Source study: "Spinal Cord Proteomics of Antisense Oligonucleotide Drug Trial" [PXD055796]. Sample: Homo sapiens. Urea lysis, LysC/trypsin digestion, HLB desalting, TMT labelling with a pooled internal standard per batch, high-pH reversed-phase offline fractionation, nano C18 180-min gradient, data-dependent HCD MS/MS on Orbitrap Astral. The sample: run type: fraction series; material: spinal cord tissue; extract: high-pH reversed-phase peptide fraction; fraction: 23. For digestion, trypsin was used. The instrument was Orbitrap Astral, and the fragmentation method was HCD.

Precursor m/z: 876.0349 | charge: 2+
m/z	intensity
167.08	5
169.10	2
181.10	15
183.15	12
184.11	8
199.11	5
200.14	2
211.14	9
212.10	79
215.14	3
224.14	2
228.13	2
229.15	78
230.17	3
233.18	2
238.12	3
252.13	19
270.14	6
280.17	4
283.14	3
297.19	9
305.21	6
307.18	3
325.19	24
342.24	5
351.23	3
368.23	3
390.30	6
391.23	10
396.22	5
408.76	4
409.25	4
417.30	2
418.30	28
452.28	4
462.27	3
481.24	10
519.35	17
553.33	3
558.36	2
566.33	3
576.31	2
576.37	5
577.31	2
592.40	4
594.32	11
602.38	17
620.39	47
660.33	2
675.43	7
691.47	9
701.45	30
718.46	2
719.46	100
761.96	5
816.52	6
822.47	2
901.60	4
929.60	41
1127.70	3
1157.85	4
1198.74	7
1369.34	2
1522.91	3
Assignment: (tmtpro)-ITTVPLPTAPNIPI - 99%
Mods: a TMTpro tag on the N-terminus; Elemental formula: C76[13C]7H140N16[15N]2O22; Mass error: -0.7 ppm; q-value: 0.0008; Observed mass: 1750.055 Da
Peaks accounted for:
m/z 719.46: b4
m/z 212.10: internal PN
m/z 229.15: y2
m/z 620.39: b3
m/z 929.60: b6
m/z 701.45: b4-H2O
m/z 418.30: b1
m/z 325.19: internal PNI
m/z 252.13: internal PTA-H2O
m/z 602.38: b3-H2O
m/z 519.35: b2
m/z 181.10: internal PT-H2O
m/z 594.32: internal PTAPNI
m/z 481.24: internal PTAPN
m/z 691.47: a4
m/z 211.14: y2-H2O
m/z 184.11: internal PN-CO
m/z 1198.74: b9
m/z 270.14: internal PTA
m/z 816.52: b5
m/z 390.30: a1
m/z 305.21: intact tag
m/z 342.24: y3
m/z 396.22: internal APNI
m/z 199.11: internal PT
m/z 901.60: a6
m/z 409.25: internal PLPT
m/z 592.40: a3
m/z 1127.70: b8
m/z 283.14: internal APN
m/z 1522.91: b12
m/z 553.33: y5
m/z 228.13: internal NI
m/z 169.10: internal AP
m/z 822.47: y8